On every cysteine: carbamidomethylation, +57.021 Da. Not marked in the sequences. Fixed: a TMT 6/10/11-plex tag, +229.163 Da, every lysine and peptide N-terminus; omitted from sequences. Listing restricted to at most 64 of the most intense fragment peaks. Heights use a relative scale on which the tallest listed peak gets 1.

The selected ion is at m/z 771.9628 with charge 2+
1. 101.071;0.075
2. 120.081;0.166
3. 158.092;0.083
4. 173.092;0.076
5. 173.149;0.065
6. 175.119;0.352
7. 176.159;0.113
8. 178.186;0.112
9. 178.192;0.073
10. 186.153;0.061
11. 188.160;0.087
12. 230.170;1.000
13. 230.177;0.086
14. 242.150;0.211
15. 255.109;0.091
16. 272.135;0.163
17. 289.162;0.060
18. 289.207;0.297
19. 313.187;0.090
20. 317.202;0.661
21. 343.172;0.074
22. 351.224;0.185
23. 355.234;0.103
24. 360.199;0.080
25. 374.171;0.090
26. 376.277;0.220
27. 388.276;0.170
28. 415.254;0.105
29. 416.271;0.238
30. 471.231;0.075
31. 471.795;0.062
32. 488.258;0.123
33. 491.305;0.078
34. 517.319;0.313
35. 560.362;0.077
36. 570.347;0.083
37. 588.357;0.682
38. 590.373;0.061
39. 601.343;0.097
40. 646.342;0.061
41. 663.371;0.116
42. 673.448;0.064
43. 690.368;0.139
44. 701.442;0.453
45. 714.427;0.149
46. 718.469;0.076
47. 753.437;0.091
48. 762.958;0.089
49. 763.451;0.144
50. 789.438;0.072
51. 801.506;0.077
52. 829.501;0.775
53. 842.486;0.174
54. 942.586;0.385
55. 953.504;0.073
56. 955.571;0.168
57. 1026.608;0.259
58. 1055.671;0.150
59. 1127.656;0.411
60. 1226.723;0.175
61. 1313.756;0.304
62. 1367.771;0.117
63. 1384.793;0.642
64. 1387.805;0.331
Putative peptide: SVTALQLLQANR, probability 99%
Molecular formula: C64[13C]4H120N19[15N]O20
Monoisotopic mass: 1541.9092 Da
Share of listed intensity explained: 70%
Backbone bonds with an ion: 11 of 11
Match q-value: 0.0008
Protein: Synaptic vesicle membrane protein VAT-1 homolog (VAT1, Q99536)
Organism: Homo sapiens
Observed mass: 1541.911 Da
Fragment matches:
1. 101.071;0.075 "imm. Q"
2. 120.081;0.166 "?"
3. 158.092;0.083 "y1-NH3"
4. 173.092;0.076 "int TA"
5. 173.149;0.065 "?"
6. 175.119;0.352 "y1"
7. 176.159;0.113 "?"
8. 178.186;0.112 "?"
9. 178.192;0.073 "?"
10. 186.153;0.061 "?"
11. 188.160;0.087 "?"
12. 230.170;1.000 "cleaved tag"
13. 230.177;0.086 "?"
14. 242.150;0.211 "int LQ"
15. 255.109;0.091 "?"
16. 272.135;0.163 "y2-NH3"
17. 289.162;0.060 "y2"
18. 289.207;0.297 "a1"
19. 313.187;0.090 "int ALQ"
20. 317.202;0.661 "b1"
21. 343.172;0.074 "y3-NH3"
22. 351.224;0.185 "?"
23. 355.234;0.103 "int LQL"
24. 360.199;0.080 "y3"
25. 374.171;0.090 "?"
26. 376.277;0.220 "?"
27. 388.276;0.170 "a2"
28. 415.254;0.105 "?"
29. 416.271;0.238 "b2"
30. 471.231;0.075 "y4-NH3"
31. 471.795;0.062 "?"
32. 488.258;0.123 "y4"
33. 491.305;0.078 "?"
34. 517.319;0.313 "b3"
35. 560.362;0.077 "a4"
36. 570.347;0.083 "b4-H2O"
37. 588.357;0.682 "b4"
38. 590.373;0.061 "?"
39. 601.343;0.097 "y5"
40. 646.342;0.061 "?"
41. 663.371;0.116 "?"
42. 673.448;0.064 "a5"
43. 690.368;0.139 "?"
44. 701.442;0.453 "b5"
45. 714.427;0.149 "y6"
46. 718.469;0.076 "?"
47. 753.437;0.091 "?"
48. 762.958;0.089 "precursor-H2O++"
49. 763.451;0.144 "precursor-NH3++"
50. 789.438;0.072 "?"
51. 801.506;0.077 "a6"
52. 829.501;0.775 "b6"
53. 842.486;0.174 "y7"
54. 942.586;0.385 "b7"
55. 953.504;0.073 "?"
56. 955.571;0.168 "y8"
57. 1026.608;0.259 "y9"
58. 1055.671;0.150 "b8"
59. 1127.656;0.411 "y10"
60. 1226.723;0.175 "y11"
61. 1313.756;0.304 "?"
62. 1367.771;0.117 "?"
63. 1384.793;0.642 "?"
64. 1387.805;0.331 "?"

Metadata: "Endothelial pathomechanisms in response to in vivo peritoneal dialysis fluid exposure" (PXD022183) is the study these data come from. This one is from Homo sapiens. Proteolysis was carried out with trypsin. Data were collected with HCD fragmentation on Q Exactive.